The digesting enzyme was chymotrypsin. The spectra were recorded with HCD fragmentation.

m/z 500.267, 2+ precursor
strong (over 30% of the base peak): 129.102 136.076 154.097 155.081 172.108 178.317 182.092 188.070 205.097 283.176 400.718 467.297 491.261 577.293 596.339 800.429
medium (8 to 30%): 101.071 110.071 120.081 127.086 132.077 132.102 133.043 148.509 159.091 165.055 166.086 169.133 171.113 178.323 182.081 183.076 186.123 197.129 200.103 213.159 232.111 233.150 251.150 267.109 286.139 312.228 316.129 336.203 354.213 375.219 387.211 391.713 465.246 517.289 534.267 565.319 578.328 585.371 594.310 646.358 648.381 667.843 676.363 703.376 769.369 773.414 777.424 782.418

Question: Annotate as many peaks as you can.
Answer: 101.071 (a1); 159.091 (imm. W); 172.108 (a2); 182.092 (b2-H2O); 183.076 (b2-NH3); 200.103 (b2); 205.097 (y1); 283.176 (int. PGK); 316.129 (y2-H2O); 354.213 (int. APGK); 391.713 (y7-H2O++); 400.718 (y7++); 465.246 (b5-NH3); 467.297 (int. PGKAL); 491.261 (precursor-H2O++); 596.339 (int. PGKALE); 646.358 (y5); 648.381 (b7-H2O); 703.376 (y6); 777.424 (b8-H2O); 782.418 (y7-H2O); 800.429 (y7)

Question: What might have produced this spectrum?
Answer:
* QAPGKALEW | almost certain

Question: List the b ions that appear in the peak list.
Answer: b2.

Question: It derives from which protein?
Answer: Immunoglobulin alpha-2 heavy chain (P0DOX2), residues 39 to 47.